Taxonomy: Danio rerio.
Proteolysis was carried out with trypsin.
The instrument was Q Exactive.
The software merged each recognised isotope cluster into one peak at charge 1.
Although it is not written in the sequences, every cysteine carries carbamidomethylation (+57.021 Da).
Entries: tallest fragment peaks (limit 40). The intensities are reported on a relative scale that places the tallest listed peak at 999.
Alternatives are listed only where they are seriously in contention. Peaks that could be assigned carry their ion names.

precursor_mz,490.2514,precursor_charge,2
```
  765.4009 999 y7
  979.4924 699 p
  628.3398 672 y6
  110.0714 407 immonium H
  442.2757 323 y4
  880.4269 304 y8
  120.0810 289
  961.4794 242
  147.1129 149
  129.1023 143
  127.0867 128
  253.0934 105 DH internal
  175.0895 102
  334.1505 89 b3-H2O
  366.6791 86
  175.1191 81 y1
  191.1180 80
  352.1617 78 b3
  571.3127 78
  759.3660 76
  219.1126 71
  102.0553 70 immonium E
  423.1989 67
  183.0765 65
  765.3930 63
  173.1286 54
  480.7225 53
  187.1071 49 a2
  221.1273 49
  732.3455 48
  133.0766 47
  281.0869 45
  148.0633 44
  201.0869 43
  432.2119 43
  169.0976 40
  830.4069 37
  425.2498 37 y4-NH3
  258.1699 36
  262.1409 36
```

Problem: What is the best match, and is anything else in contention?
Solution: VDHGEPIGR, 99%

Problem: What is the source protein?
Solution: Heat shock protein HSP 90-beta (hsp90ab1, O57521), residues 168 to 176.

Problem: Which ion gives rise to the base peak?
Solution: The ion observed at m/z 765.4009 is y7. It represents the last 7 residues (HGEPIGR), charge 1+.